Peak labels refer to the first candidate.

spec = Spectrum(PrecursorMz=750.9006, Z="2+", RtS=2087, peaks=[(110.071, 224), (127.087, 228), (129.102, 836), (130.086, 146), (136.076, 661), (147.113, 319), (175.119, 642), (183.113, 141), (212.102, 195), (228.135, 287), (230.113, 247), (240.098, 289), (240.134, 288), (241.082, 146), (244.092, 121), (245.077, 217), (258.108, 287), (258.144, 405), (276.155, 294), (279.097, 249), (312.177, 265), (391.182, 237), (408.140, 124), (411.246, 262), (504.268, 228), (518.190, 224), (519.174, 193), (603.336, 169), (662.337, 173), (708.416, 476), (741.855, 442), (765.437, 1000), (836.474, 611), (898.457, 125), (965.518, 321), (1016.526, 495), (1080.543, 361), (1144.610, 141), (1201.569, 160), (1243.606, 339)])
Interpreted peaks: y1-H2O (129.102), y9 (1016.526), y2-H2O (258.144), y1 (147.113), y2 (276.155), b2 (228.135), y3 (391.182), y4 (504.268), y5 (603.336), y1-NH3 (130.086), y10 (1144.610), b8 (898.457)
Potential peptides: {"INEKGDQIVLDEK": "99%"}
Modifications: none
Formula: C64H109N17O24
Matched intensity: 29%
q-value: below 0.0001
Protein: ADF-H domain-containing protein (DPMN_051335, A0A9D4CIT1)
Residues: 31-43
Order not shown by the fragments: I1-N2, G5-I8
Looks chimeric with: QEYDEAGPSIVHR (2+, m/z 750.86): y1 (175.119), b2 (258.108), y2 (312.177), y3 (411.246), y6 (708.416), y7 (765.437), y8 (836.474), y9 (965.518), y10 (1080.543), y11 (1243.606)

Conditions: The sample comes from Dreissena polymorpha. Proteins were cut into peptides with trypsin. Instrument: Q Exactive.